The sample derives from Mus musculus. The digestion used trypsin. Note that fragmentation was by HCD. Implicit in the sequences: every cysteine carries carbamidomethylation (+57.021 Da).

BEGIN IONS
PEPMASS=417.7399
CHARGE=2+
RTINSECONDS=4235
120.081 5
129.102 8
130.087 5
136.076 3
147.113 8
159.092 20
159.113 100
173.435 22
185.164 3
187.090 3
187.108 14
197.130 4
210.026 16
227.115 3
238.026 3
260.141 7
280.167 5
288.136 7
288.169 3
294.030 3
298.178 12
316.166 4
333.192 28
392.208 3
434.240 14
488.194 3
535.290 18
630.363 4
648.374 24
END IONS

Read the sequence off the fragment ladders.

Precursor m/z 417.7399, charge 2+, neutral mass 833.465 Da.

Series: y; read from: C-terminus; start: water plus a proton (19.018):
y1 147.113: +128.095 = K
y2 333.192: +186.079 = W
y3 434.240: +101.048 = T
y4 535.290: +101.050 = T
y5 648.374: +113.084 = L/I
How far from the last y ion to MH+? 186.10 = a gap that fits W, or S + V (order open)

Result: <186.10>LTTWK, incomplete where a mass is shown. Read L as L or I.

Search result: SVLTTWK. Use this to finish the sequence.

The gap of 186.10 is SV, calculated 186.100.
The peptide's calculated mass is 833.465 Da.

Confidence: almost certain, 99%
Assigned peaks: 129.102 [y1-H2O], 130.087 [y1-NH3], 147.113 [y1], 159.092 [Imm-W], 159.113 [a2], 187.108 [b2], 260.141 [int. TW-CO], 288.136 [int. TW], 316.166 [y2-NH3], 333.192 [y2], 434.240 [y3], 535.290 [y4], 630.363 [y5-H2O], 648.374 [y5]